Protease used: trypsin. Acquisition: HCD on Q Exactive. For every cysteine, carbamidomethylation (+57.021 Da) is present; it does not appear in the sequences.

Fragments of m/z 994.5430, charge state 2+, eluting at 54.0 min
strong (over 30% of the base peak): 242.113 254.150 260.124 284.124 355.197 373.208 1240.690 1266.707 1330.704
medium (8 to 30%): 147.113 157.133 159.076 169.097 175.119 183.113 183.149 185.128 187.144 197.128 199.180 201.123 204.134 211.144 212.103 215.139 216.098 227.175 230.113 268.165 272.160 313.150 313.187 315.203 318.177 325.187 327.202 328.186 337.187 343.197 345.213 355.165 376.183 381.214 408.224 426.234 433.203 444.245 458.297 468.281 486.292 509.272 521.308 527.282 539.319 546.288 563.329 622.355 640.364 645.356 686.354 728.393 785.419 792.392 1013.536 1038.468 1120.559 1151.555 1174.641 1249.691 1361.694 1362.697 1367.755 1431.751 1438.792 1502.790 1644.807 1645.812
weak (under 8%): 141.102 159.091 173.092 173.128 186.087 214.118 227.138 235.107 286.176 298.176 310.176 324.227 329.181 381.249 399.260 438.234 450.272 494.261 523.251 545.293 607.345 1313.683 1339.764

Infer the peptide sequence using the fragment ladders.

Precursor m/z = 994.5430, charge = 2+, neutral mass = 1987.071 Da.

Series: y; read from: C-terminus; start: water plus a proton (19.018):
y1 147.113: +128.095 = K
y2 204.134: +57.021 = G
y3 318.177: +114.043 = N
y4 433.203: +115.026 = D
y5 546.288: +113.085 = L/I
y6 645.356: +99.068 = V
y7 792.392: +147.036 = M(+15.99)
y ion 1120.559: +328.167 = a gap that this step does not resolve
y ion 1330.704: +210.145 = a gap (could be L/I + P, in either order)
y ion 1431.751: +101.047 = T
y ion 1502.790: +71.039 = A
Remainder from the last y ion to MH+: 485.29 = a gap that this step does not resolve

With a proton (1.007) as the starting point, the b ladder from the N-terminus reads:
b2 159.076: +158.069 = a gap (could be A + S, or G + T, in either order)
b3 260.124: +101.048 = T
b4 373.208: +113.084 = L/I
b5 486.292: +113.084 = L/I

Partial sequence: <gap 158.069>TLLAT<gap 210.145><gap 328.167>M(+15.99)VLDNGK. L stands for leucine or isoleucine, which have the same mass.

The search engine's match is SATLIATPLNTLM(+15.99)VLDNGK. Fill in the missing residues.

158.069: SA, 158.069 by calculation
210.145: PL, 210.137 by calculation
328.167: NTL, 328.175 by calculation
The peptide's calculated mass is 1987.066 Da.

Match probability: 99%
Annotation: {"147.113": "y1", "159.076": "b2", "204.134": "y2", "242.113": "b3-H2O", "260.124": "b3", "268.165": "internal ATL-H2O", "286.176": "internal ATL", "318.177": "y3", "325.187": "internal PLN", "328.186": "internal VLD", "329.181": "internal LNT", "345.213": "a4", "355.197": "b4-H2O", "373.208": "b4", "399.260": "internal ATLI", "426.234": "internal TPLN", "433.203": "y4", "458.297": "a5", "468.281": "b5-H2O", "486.292": "b5", "539.319": "b6-H2O", "546.288": "y5", "640.364": "b7-H2O", "645.356": "y6", "686.354": "internal PLNTLM(+15.99)", "728.393": "y7-CH4SO", "792.392": "y7", "1120.559": "y10", "1266.707": "y12-CH4SO", "1313.683": "y12-NH3", "1330.704": "y12", "1367.755": "y13-CH4SO", "1431.751": "y13", "1438.792": "y14-CH4SO", "1502.790": "y14"}